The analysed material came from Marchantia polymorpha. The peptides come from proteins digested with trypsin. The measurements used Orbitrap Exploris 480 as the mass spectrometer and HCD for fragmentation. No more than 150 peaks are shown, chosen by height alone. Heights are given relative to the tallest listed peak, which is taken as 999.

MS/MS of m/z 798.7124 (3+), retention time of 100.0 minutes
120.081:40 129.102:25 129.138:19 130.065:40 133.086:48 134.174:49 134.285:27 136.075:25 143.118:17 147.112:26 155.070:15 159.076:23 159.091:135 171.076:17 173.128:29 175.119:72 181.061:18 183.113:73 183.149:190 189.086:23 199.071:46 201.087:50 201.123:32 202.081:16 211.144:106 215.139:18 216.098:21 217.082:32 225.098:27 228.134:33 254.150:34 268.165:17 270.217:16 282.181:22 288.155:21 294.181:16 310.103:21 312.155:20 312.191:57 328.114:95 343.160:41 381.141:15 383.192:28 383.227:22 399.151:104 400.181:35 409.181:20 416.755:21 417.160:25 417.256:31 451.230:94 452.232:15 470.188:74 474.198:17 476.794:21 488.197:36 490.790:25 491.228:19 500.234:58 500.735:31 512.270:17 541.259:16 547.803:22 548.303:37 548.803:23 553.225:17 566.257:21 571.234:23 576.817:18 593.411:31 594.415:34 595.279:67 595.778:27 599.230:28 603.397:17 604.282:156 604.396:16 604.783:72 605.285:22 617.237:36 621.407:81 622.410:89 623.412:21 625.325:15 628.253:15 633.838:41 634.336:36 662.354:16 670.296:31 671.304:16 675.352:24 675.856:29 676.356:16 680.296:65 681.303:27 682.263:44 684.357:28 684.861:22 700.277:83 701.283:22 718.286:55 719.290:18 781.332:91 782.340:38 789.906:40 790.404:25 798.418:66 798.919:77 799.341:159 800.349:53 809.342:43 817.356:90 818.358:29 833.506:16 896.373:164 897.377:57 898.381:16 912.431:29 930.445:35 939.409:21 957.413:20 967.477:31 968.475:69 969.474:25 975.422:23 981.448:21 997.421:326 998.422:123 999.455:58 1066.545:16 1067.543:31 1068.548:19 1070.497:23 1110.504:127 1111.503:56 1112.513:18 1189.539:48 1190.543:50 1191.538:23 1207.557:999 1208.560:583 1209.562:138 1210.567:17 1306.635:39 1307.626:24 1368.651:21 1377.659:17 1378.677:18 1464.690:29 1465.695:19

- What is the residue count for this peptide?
  The peptide is 22 residues long.

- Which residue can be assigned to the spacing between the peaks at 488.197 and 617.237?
  The gap amounts to 129.040; the matching residue is glutamate (E) at residue mass 129.043.

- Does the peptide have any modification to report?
  No, nothing to report.

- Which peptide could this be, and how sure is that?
  ESEAAETVISAVPLTSENDFER
Probability correct: 99%

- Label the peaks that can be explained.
  1207.557 y10+
1208.560 y10+ M+1
997.421 y8+
183.149 PL-CO internal
896.373 y7+
604.282 y10++
1209.562 y10+ M+2
1110.504 y9+
998.422 y8+ M+1
211.144 PL internal
399.151 b4-H2O+
328.114 b3-H2O+
451.230 y3+
817.356 b8+
700.277 b7-H2O+
470.188 b5-H2O+
183.113 TV-H2O internal
604.783 y10++ M+1
175.119 y1+
595.279 y10-H2O++
680.296 y5+
999.455 b10-H2O+
897.377 y7+ M+1
312.191 PLT internal
1111.503 y9+ M+1
718.286 b7+
1190.543 y10-H2O+ M+1
201.087 EA internal
1189.539 y10-H2O+
199.071 b2-H2O+
809.342 y6+
120.081 imm(F)
1306.635 y11+
617.237 b6+
488.197 b5+
930.445 b9+
217.082 b2+
201.123 TV internal
1464.690 y13+
173.128 TV-CO internal
818.358 b8+ M+1
912.431 b9-H2O+
599.230 b6-H2O+
595.778 y10-H2O++ M+1
681.303 y5+ M+1
417.160 b4+
159.076 SA internal
1191.538 y10-H2O+ M+2
189.086 a2+
1070.497 b11-H2O+
701.283 b7-H2O+ M+1
605.285 y10++ M+2
566.257 y4+
1465.695 y13+ M+1
1112.513 y9+ M+2
719.290 b7+ M+1
215.139 LT internal
1210.567 y10+ M+3
268.165 AVP internal
1377.659 y12+
898.381 y7+ M+2
294.181 PLT-H2O internal
452.232 y3+ M+1